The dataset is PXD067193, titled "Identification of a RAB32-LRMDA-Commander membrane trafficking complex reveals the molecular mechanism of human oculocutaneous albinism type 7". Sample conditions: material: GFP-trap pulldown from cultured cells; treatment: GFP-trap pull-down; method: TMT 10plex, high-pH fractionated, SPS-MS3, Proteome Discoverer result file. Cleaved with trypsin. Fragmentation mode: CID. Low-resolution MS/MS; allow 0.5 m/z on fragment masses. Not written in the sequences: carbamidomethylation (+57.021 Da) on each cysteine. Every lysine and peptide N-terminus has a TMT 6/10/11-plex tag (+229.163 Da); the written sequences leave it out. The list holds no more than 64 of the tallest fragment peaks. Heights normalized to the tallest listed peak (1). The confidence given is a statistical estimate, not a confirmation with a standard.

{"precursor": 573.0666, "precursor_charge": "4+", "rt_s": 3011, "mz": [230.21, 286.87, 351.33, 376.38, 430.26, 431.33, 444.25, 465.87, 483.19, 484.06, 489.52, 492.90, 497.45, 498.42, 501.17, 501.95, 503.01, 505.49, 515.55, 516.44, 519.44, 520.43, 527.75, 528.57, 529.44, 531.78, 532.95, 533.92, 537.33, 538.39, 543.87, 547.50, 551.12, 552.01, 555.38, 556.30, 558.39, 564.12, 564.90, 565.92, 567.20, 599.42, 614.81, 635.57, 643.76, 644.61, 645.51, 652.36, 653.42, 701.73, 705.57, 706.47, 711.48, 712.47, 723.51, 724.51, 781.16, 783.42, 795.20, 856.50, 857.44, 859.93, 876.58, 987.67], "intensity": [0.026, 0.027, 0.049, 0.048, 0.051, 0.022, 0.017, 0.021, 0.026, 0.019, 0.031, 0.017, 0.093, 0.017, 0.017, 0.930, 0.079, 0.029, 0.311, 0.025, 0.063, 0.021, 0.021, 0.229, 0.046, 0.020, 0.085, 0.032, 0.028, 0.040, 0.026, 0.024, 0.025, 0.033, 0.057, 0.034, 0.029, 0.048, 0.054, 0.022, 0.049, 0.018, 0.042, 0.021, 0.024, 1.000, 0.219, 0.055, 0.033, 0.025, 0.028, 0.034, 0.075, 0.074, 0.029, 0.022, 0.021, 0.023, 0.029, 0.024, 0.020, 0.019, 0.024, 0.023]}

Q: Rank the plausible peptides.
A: {"RGEEWDPQKAEEK": "98%"}

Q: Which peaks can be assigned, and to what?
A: 376.38 is y1, 501.95 is b6^2, 644.61 is y7^2